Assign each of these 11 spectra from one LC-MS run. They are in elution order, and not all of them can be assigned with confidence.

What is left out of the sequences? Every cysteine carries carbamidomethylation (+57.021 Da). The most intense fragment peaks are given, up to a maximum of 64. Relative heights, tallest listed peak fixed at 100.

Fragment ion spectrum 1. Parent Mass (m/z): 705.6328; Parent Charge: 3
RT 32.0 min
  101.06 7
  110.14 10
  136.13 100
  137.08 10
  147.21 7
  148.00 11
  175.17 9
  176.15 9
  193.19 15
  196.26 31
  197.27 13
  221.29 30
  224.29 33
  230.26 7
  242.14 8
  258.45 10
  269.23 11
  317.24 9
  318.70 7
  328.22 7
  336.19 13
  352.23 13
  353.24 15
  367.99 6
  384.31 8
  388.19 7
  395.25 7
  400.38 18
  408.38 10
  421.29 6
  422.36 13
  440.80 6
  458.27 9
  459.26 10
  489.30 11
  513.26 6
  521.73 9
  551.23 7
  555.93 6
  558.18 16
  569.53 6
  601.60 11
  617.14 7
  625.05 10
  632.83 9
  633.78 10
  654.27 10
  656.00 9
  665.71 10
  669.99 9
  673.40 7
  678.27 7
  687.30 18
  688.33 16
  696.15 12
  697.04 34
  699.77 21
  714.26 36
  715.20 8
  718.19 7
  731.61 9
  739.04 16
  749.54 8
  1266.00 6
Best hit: YGDGGSTFQSTTGHCVHM(ox)R isolated at M+1
Probability correct: 0.90
Intensity explained: 33%
Protein match: Heterogeneous nuclear ribonucleoprotein H (Hnrnph1, O35737)
Interpreted peaks:
immonium H: 110.14
immonium Y: 136.13
y1: 175.17
a2: 193.19
b2: 221.29
y3++: 230.26
b6++: 269.23
b3: 336.19
y3: 459.26
b11++: 551.23
y14+++: 555.93
y4 or y9++: 558.18
y10++: 601.60
y11++: 665.71
y5: 718.19
y12++: 739.04

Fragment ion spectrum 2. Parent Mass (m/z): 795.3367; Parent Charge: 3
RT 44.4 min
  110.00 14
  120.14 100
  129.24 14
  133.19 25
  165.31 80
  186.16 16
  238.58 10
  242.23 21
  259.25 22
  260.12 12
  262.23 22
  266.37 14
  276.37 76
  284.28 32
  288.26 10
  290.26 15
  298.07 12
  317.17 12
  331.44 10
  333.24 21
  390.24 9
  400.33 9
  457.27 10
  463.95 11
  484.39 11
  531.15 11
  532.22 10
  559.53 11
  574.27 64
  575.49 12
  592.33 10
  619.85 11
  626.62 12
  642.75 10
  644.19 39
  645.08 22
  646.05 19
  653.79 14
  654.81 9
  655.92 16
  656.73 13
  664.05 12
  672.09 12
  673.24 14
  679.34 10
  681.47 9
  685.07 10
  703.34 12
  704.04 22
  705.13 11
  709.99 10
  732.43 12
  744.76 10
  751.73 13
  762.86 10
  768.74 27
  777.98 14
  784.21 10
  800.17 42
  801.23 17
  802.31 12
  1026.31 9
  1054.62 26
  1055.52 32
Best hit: FQGPTCETCQTCLGVCAEHK isolated at M+1
Probability correct: 0.80
Not ruled out: none of these (confidence 0.20)
Interpreted peaks:
immonium H: 110.00
immonium F: 120.14
y1-H2O: 129.24
b2-NH3: 259.25
b2: 276.37
y2: 284.28
b3: 333.24
y4: 484.39
b5: 531.15
y5: 644.19
b11++: 655.92
y7: 800.17
y7 iso1: 801.23
y17++: 1026.31
y18++: 1054.62
y9-H2O: 1055.52

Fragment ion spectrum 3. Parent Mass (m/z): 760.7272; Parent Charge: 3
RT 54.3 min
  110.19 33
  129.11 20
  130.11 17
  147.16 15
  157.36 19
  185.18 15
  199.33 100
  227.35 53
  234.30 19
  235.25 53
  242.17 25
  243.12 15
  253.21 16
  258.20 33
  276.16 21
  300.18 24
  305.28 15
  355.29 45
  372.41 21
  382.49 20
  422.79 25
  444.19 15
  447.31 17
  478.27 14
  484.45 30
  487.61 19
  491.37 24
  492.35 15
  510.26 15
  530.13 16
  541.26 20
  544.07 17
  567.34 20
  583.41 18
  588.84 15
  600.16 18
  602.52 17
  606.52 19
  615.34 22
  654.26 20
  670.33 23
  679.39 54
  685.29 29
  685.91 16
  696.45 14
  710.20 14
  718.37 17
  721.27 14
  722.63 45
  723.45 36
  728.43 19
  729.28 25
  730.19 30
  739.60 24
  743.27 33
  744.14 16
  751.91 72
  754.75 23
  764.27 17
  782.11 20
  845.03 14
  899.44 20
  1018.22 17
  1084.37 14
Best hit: ILQEPHFQSLLETHDSVASK isolated at M+1
Probability correct: 0.75
Not ruled out: ILQEPHFQ(deam)SLLETHDSVASK (confidence 0.15)
Protein match: MAGUK p55 subfamily member 2 (Mpp2, Q9WV34)
Interpreted peaks, taking the likeliest candidate:
immonium H: 110.19
y1-H2O: 129.11
y1: 147.16
a2: 199.33
b2: 227.35
y2: 234.30
y3: 305.28
b3: 355.29
y7++: 372.41
y8++: 422.79
b4: 484.45
y5: 491.37
y10++: 544.07
y15+++: 567.34
y6: 606.52
b11++: 654.26
y18+++: 685.29
b6 or b12++: 718.37
y7: 743.27
y7 iso1: 744.14
precursor-H2O+++: 754.75

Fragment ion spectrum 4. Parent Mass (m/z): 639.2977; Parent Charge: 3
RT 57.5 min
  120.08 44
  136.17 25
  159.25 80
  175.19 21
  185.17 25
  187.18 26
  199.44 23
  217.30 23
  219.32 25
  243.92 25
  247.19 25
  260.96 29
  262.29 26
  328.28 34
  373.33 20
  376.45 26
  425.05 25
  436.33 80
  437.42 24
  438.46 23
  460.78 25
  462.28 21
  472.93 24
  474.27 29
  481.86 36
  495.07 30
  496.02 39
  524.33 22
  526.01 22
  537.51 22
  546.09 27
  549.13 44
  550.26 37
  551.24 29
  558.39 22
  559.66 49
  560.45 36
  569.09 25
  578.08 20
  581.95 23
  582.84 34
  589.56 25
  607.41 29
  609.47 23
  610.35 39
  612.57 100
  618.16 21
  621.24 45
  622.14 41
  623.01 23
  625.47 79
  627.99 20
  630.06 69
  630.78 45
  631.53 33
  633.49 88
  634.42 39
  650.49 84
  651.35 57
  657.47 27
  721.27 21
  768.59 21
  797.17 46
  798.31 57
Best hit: TYHALCNEEFTIFNR isolated at M+1
Probability correct: 0.65
Not ruled out: TYHALCNEEFTIFN(deam)R (confidence 0.20); none of these (confidence 0.15)
Protein match: Cohesin subunit SA-2 (Stag2, O35638)
Interpreted peaks, taking the likeliest candidate:
immonium F: 120.08
immonium Y: 136.17
y1: 175.19
y3: 436.33
y3 iso1: 437.42
b8++: 495.07
y4: 549.13
b9++: 559.66
y5: 650.49
y6: 797.17

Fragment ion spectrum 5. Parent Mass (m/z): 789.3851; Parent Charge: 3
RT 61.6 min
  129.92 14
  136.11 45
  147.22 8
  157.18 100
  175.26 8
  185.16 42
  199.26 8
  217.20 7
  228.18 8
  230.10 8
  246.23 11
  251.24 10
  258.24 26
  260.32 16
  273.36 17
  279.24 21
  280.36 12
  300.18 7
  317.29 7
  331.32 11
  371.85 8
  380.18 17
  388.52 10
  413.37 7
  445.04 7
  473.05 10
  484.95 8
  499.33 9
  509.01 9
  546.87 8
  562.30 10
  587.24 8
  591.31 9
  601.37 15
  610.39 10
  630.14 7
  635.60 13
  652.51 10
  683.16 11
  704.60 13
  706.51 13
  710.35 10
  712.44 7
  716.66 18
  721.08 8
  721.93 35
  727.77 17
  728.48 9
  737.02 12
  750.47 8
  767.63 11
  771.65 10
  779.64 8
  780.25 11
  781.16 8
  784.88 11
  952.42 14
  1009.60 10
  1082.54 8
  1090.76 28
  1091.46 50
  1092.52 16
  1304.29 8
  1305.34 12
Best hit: AIYDTPCIQ(deam)AESDKWQQALK
Probability correct: 0.60
Not ruled out: AIYDTPCIQAESDKWQ(deam)QALK (confidence 0.15); AIYDTPCIQAESDKWQQ(deam)ALK (confidence 0.10); AIYDTPCIQAESDKWQQALK isolated at M+1 (confidence 0.05)
Protein match: 26S proteasome non-ATPase regulatory subunit 12 (Psmd12, Q9D8W5)
Interpreted peaks, taking the likeliest candidate:
immonium Y: 136.11
y1: 147.22
a2: 157.18
b2: 185.16
y4++: 230.10
y2: 260.32
y3: 331.32
y8++: 509.01
y5: 587.24
y16+++: 635.60
y11++: 652.51
y12++: 716.66
y16++: 952.42
y18-H2O++: 1082.54
y18++: 1091.46

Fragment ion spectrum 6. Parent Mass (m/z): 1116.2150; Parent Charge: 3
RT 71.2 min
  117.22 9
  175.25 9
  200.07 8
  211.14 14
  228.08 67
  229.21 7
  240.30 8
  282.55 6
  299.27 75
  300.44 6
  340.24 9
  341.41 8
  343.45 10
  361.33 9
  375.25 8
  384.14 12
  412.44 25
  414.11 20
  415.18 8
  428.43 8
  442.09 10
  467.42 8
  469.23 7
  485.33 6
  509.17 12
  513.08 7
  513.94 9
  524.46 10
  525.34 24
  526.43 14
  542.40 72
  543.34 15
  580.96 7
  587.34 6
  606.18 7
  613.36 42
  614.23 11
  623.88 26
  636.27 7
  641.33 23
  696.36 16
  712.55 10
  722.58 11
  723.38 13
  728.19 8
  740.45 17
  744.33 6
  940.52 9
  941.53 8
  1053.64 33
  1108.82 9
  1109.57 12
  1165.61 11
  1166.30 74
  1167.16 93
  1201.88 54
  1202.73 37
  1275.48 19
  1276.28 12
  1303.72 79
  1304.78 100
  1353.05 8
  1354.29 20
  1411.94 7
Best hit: VQALNDVGFAPEPAAVMGHSGEDLPMVAPGNVR isolated at M+1
Probability correct: 0.80
Not ruled out: none of these (confidence 0.20)
Interpreted peaks:
y1: 175.25
a2: 200.07
b2-NH3: 211.14
b2: 228.08
b3: 299.27
b4: 412.44
y5-NH3: 525.34
y5: 542.40
y5 iso1: 543.34
y6: 613.36
y6 iso1: 614.23
b6: 641.33
y7: 712.55
b7-NH3: 723.38
b7: 740.45
y9: 940.52
y10: 1053.64
y22-H2O++: 1108.82
y23++: 1166.30
y24++: 1201.88
y25++: 1275.48
y26++: 1303.72
y27++: 1353.05

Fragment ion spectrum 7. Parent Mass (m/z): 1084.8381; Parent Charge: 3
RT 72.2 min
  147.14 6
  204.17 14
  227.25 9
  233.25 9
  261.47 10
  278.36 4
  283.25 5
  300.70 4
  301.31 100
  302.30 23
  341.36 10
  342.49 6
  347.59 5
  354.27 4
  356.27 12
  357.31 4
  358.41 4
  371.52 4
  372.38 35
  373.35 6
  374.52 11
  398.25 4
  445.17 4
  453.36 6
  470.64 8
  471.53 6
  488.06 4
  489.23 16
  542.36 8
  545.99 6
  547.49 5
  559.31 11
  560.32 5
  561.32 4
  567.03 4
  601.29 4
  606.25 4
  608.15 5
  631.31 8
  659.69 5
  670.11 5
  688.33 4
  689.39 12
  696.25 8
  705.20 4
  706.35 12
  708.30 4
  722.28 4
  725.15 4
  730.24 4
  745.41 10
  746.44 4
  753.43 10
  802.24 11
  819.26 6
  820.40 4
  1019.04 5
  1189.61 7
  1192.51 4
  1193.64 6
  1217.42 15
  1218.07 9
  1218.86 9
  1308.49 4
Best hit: NSSAQAFLGPENPEEPYLDGIN(deam)YNCVAPGK
Probability correct: 0.50
Not ruled out: NSSAQAFLGPENPEEPYLDGINYN(deam)CVAPGK (confidence 0.15); NSSAQAFLGPENPEEPYLDGINYNCVAPGK isolated at M+1 (confidence 0.10); none of these (confidence 0.25)
Interpreted peaks, taking the likeliest candidate:
y1: 147.14
y2: 204.17
y3-H2O: 283.25
y3: 301.31
y4-H2O: 354.27
y4: 372.38
y5-H2O: 453.36
b6: 559.31
b6 iso1: 560.32
y6: 631.31
b7-H2O: 688.33
b7-NH3: 689.39
b7: 706.35
y7: 745.41
y7 iso1: 746.44
y18++: 1019.04
y11: 1193.64
y22++: 1217.42
y12: 1308.49

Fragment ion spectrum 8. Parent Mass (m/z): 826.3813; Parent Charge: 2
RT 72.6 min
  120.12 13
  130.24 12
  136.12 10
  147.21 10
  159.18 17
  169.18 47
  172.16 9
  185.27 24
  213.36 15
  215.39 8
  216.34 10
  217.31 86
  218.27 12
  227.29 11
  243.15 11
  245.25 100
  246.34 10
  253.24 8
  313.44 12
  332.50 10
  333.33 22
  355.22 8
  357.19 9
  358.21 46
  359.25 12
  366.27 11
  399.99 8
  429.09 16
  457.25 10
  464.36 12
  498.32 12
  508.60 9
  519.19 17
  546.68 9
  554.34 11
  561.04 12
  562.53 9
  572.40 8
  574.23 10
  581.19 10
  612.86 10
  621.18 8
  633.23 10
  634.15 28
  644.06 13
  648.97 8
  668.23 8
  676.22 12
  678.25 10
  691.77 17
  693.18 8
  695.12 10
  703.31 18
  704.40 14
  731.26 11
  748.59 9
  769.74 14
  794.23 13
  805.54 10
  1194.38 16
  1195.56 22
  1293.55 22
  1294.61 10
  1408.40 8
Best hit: IMLVDDSNEDWWK isolated at M+1
Probability correct: 0.98
Intensity explained: 41%
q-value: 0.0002
Protein match: SH3 and cysteine-rich domain-containing protein 2 (Stac2, Q8R1B0)
Interpreted peaks:
y1: 147.21
immonium W: 159.18
a2: 217.31
b2: 245.25
y2: 333.33
b3: 358.21
b3 iso1: 359.25
b4: 457.25
y3: 519.19
b5-H2O: 554.34
b5: 572.40
y4: 634.15
y9: 1194.38
y10: 1293.55
y10 iso1: 1294.61

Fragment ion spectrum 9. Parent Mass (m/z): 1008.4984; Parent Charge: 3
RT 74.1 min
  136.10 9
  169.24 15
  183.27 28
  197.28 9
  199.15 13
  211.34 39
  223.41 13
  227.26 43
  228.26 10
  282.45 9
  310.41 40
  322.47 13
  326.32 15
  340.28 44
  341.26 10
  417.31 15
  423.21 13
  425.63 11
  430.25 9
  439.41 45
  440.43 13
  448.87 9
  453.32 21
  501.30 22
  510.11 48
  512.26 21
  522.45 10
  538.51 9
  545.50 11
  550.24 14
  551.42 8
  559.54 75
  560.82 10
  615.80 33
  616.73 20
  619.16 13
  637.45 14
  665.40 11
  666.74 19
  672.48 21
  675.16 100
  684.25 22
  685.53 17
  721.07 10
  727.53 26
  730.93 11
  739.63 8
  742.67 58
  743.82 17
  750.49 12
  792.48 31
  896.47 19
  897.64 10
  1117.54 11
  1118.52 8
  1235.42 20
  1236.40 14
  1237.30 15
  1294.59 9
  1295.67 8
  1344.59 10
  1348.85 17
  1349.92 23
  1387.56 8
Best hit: not identified

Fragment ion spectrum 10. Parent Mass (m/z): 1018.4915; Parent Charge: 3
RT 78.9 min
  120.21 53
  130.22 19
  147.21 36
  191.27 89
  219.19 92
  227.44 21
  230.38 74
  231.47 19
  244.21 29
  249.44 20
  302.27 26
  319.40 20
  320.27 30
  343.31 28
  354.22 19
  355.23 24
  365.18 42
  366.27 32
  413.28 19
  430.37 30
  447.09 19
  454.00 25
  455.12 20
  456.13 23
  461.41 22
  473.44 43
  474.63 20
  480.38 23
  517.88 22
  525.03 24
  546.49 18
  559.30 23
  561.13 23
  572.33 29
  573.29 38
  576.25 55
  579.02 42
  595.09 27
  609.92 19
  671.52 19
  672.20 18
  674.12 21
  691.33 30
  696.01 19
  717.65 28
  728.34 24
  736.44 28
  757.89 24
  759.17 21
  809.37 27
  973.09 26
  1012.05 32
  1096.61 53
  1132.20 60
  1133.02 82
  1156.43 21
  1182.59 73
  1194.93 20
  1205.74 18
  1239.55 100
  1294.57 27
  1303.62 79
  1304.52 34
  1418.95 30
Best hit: AFTQQDVATFSELTGDAN(deam)PLHLSEDFAK
Probability correct: 0.60
Not ruled out: AFTQQDVATFSELTGDANPLHLSEDFAK isolated at M+1 (confidence 0.30)
Protein match: Hydroxyacyl-thioester dehydratase type 2 (Rpp14, J3QMX0)
Interpreted peaks, taking the likeliest candidate:
immonium F: 120.21
y1-NH3: 130.22
y1: 147.21
a2: 191.27
b2: 219.19
b3-H2O: 302.27
b3: 320.27
y3: 365.18
y4: 480.38
b5-NH3: 559.30
b5: 576.25
y10++: 579.02
y12++: 672.20
b6: 691.33
y14++: 757.89
y7: 809.37
y18++: 973.09
y21++: 1133.02
y10: 1156.43
y23++: 1239.55
y24++: 1303.62
b26++: 1418.95

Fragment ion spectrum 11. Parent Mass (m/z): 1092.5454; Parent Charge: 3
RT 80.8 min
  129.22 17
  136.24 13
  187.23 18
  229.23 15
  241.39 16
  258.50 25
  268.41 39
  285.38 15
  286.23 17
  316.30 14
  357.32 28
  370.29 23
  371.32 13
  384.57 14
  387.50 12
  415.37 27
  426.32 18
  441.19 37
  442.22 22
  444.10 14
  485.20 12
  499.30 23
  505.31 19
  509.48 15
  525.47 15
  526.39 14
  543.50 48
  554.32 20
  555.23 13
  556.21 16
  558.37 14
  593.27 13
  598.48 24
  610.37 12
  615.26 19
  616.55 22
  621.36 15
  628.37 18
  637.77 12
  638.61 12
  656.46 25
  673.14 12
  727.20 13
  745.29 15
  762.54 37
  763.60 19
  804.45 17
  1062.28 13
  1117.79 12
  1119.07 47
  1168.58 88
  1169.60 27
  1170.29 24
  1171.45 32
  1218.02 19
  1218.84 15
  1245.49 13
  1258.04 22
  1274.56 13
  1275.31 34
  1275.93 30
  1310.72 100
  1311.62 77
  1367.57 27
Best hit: not identified

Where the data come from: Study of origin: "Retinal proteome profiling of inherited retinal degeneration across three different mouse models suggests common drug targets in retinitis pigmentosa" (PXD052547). In terms of species, the sample is from Mus musculus. The study profiles the retinal proteome of three inherited retinal degeneration mouse models (rd10, RhoP23H/WT and Rpe65 knockout) against age- and sex-matched wild-type mice to find shared disease pathways and drug targets in retinitis pigmentosa. Cohorts were raised at two institutions and measured in three facilities with data-dependent or data-independent acquisition. The runs here are P23H heterozygous retinas from one data-dependent acquisition cohort. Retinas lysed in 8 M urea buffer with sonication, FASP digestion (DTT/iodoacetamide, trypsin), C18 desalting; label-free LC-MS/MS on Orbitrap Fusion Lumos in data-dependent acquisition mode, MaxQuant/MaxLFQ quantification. Experimental condition: material: retina; genotype: RhoP23H/WT heterozygous; health: retinitis pigmentosa model (autosomal dominant). The sample was digested using trypsin. Instrument = Orbitrap Fusion Lumos; fragmentation = HCD. Fragment m/z values are accurate only to about 0.5.